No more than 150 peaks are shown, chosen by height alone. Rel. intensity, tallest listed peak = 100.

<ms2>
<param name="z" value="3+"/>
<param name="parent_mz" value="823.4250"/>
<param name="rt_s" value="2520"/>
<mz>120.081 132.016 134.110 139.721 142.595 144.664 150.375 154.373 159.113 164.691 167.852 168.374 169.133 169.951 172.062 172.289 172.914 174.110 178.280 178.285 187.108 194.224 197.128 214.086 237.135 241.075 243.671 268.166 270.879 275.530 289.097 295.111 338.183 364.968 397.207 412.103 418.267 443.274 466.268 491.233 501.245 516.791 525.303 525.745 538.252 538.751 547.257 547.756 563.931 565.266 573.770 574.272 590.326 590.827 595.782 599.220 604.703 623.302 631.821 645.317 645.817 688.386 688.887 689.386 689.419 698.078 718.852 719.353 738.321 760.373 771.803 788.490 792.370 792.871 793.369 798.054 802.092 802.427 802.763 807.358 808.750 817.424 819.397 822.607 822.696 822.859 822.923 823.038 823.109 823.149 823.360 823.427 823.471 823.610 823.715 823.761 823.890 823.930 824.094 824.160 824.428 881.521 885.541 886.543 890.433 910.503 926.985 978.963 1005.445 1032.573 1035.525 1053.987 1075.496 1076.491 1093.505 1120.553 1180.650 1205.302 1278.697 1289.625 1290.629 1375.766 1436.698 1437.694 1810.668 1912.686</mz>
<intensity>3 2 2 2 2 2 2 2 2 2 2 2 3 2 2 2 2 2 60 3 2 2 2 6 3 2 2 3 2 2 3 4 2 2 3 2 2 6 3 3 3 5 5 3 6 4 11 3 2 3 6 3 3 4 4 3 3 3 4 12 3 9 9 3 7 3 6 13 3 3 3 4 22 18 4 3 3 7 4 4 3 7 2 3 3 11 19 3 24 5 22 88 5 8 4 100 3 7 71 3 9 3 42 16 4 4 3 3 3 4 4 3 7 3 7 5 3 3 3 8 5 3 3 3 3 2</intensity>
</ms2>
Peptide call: VHTPHGSFETPVFM(+15.99)PVGTLATVK
Chance of being right: 0.90
Could also be: none in contention
Mods: oxidation on M14
Calculated monoisotopic mass: 2467.2570 Da
Precursor error: -1.5 ppm
Intensity explained: 41%
Cleavages seen: 10 of 22
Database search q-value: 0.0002
Protein match: Queuine tRNA-ribosyltransferase (tgt, O32053)
Order not fixed by the main ion series: V1-H2, P4-T10, G17-L19, A20-K23
Ions assigned: imm. F at 120.081, PV-CO internal at 169.133, PV internal at 197.128, b2 at 237.135, FM(+15.99) internal at 295.111, b3 at 338.183, y4 at 418.267, y9^2+ at 443.274, PVFM(+15.99) internal at 491.233, y10^2+ at 516.791, b10-H2O^2+ at 538.252, b10-H2O^2+ iso1 at 538.751, b10^2+ at 547.257, b10^2+ iso1 at 547.756, y11^2+ at 590.326, y11^2+ iso1 at 590.827, b11^2+ at 595.782, b12^2+ at 645.317, b12^2+ iso1 at 645.817, y13^2+ at 688.386, y13^2+ iso1 at 688.887, y13^2+ iso2 at 689.386, y7 at 689.419, b13^2+ at 718.852, y8 at 788.490, b14^2+ at 792.370, b14^2+ iso1 at 792.871, b14^2+ iso2 at 793.369, parent-CH4SO^3+ at 802.092, parent-CH4SO^3+ iso1 at 802.427, parent-CH4SO^3+ iso2 at 802.763, parent-H2O^3+ at 817.424, parent^3+ at 823.427, y9 at 885.541, y9 iso1 at 886.543, b16^2+ at 890.433, y10 at 1032.573, b10-H2O at 1075.496, b10-H2O iso1 at 1076.491, b10 at 1093.505, b12 at 1289.625, b12 iso1 at 1290.629, y13 at 1375.766, b13 at 1436.698, b13 iso1 at 1437.694

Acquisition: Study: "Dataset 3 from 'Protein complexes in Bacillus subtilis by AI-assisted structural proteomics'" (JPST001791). The biological source of the sample is Bacillus subtilis subsp. subtilis str. 168. Conditions of this sample: strain: 168; material: cells, soluble proteome; treatment: in-cell crosslinking with DSSO; extract: crosslinked peptides enriched by cation exchange and size exclusion chromatography. Peptides were generated by digestion with trypsin. Data acquired on Orbitrap Fusion Lumos.